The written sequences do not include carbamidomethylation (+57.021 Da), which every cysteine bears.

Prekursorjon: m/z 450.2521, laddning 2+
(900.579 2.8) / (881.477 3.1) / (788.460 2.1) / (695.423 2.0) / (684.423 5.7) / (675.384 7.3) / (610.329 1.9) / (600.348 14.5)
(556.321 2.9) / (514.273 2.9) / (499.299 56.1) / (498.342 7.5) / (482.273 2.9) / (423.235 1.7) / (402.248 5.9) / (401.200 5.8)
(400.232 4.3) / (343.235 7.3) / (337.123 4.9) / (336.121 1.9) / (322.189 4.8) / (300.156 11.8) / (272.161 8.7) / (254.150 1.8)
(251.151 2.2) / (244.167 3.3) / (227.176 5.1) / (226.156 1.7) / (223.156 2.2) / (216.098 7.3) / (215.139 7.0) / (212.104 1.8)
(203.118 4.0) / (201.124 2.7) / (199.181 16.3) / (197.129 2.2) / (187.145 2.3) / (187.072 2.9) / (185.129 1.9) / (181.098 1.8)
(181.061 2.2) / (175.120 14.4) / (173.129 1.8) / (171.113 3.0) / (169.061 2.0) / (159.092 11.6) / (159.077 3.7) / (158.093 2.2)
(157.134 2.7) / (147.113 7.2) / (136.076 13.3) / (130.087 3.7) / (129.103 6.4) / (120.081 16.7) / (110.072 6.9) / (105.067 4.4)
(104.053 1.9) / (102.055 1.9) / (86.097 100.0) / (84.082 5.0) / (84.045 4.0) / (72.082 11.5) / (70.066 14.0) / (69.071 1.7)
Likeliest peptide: [Formyl]-SALTPGGLR
Chance of being right: 75%
Other contenders: S[Formyl]ALTPGGLR, probability 15%
The peaks do not settle the modification site.
Measured neutral mass: 898.490 Da
Assigned peaks under the best match:
y1+: 175.120
y4+: 402.248
y5+: 499.299
y6+: 600.348
b2+: 187.072
b3+: 300.156
b4+: 401.200
y1-NH3+: 158.093
y5-NH3+: 482.273
y7-H2O+: 695.423
b2-H2O+: 169.061
a2+: 159.077
a3+: 272.161
int(AL-CO): 157.134
int(GL): 171.113
int(AL): 185.129
int(LT-CO): 187.145
int(LT-H2O): 197.129
int(PGG): 212.104
int(LT): 215.139
P immonium: 70.066
L/I immonium: 86.097

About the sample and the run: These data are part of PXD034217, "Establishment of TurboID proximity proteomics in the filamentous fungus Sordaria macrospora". The sample is from Sordaria macrospora. Protein cleavage by trypsin. The instrument was Q Exactive HF. Peaks come from MaxQuant's processed lists, in which most multiply charged fragments are given as 1+.